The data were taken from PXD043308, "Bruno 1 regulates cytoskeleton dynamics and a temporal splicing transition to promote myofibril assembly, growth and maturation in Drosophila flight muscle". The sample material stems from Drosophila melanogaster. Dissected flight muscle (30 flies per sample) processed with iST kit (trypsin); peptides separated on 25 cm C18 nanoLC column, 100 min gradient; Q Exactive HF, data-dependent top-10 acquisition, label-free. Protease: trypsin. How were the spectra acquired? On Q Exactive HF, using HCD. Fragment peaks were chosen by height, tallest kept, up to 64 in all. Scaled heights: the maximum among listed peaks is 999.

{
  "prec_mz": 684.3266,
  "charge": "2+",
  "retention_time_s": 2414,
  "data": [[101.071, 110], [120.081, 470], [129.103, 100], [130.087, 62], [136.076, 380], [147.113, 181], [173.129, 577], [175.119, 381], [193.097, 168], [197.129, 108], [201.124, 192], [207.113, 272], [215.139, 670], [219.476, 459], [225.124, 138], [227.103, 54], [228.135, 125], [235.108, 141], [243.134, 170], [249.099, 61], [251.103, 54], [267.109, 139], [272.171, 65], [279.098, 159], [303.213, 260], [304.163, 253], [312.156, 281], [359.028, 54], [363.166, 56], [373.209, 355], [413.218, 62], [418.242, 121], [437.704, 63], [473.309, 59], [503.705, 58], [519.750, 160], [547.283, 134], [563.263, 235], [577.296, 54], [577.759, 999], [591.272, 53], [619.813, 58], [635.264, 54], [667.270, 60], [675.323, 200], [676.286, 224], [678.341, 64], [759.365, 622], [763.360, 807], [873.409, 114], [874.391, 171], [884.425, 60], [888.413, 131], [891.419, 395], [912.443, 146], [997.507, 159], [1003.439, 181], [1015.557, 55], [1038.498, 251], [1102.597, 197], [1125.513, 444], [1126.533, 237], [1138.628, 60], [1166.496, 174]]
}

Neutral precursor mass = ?
The calculation (m/z − 1.00728) × 2 returns 1366.639 Da.

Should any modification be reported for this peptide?
No.

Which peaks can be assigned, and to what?
ion	m/z
y1	147.113
y2	303.213
y3	418.242
y4	547.283
y6	763.360
y7	891.419
y8	1038.498
y8²⁺	519.750
y9	1125.513
y9²⁺	563.263
y10²⁺	619.813
b2	243.134
y1-H2O	129.103
y1-NH3	130.087
y7-H2O	873.409
y7-NH3	874.391
y7-NH3²⁺	437.704
b2-H2O	225.124
b3-H2O	312.156
a2	215.139
p-H2O²⁺	675.323
internal LS-CO	173.129
internal LS	201.124
internal SF-CO	207.113
internal SF	235.108
internal SFQ	363.166
Imm-Q	101.071
Imm-F	120.081

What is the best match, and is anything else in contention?
1) ELSFQSEEDRK	0.99